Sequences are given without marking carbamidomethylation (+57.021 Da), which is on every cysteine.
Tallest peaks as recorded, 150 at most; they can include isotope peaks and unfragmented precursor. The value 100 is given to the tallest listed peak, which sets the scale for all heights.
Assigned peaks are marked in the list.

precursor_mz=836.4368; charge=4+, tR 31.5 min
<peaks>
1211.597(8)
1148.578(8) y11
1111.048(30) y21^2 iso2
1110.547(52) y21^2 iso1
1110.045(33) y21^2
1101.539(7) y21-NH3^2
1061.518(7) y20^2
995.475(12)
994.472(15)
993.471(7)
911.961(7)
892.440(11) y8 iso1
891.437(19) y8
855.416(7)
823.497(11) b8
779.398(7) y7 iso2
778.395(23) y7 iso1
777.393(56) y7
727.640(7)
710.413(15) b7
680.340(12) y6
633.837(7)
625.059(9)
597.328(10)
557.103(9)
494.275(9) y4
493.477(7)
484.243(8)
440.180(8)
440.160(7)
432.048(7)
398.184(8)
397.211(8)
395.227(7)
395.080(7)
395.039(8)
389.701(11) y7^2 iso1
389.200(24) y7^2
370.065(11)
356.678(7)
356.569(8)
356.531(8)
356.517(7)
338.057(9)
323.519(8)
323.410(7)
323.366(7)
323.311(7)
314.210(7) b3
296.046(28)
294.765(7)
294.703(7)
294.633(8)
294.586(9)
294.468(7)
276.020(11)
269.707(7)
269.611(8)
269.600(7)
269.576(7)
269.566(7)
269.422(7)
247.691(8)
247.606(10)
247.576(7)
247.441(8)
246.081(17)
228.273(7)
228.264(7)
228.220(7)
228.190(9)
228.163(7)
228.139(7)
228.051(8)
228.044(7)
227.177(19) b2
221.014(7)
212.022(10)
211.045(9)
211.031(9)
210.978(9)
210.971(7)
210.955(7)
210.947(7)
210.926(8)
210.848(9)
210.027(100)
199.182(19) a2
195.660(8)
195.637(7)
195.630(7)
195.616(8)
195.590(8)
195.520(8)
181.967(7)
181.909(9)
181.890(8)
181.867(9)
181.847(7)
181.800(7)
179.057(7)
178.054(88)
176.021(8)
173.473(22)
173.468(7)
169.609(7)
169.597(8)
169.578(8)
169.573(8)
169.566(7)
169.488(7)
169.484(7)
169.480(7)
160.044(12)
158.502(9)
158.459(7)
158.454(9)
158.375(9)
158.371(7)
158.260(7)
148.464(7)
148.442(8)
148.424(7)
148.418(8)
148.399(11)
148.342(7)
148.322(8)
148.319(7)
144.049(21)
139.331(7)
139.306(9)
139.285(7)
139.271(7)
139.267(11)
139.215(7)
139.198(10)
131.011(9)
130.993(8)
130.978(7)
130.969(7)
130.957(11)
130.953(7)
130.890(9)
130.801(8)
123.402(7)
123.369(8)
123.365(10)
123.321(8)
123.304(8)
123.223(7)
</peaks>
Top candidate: LLSPDIAIVTTPGGWISDKTESGINPGEGYVR
Conf.: 90%
Modified residues: none | Calculated mass: 3341.7143 Da | Intensity explained: 23% | Backbone bonds with an ion: 11 of 31 | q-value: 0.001 | Source protein: LL-diaminopimelate aminotransferase (dapC, Q1Q3U7)

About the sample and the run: The sample analysed here came from Candidatus Kuenenia stuttgartensis. French press lysis, SEC (Superdex 200, 100 mM ammonium bicarbonate), GAPDH internal standard, DTT/IAA, trypsin digestion, C18 desalting, nano-LC-MS/MS on Orbitrap Fusion, 60 min gradient. Recorded for this sample: run type: fraction series; strain: CSTR1; material: cell extract; extract: size exclusion fraction F17 (0.5 mL); fraction: F17. Digestion of the proteins employed trypsin. Mass spectrometer Orbitrap Fusion, fragmentation HCD.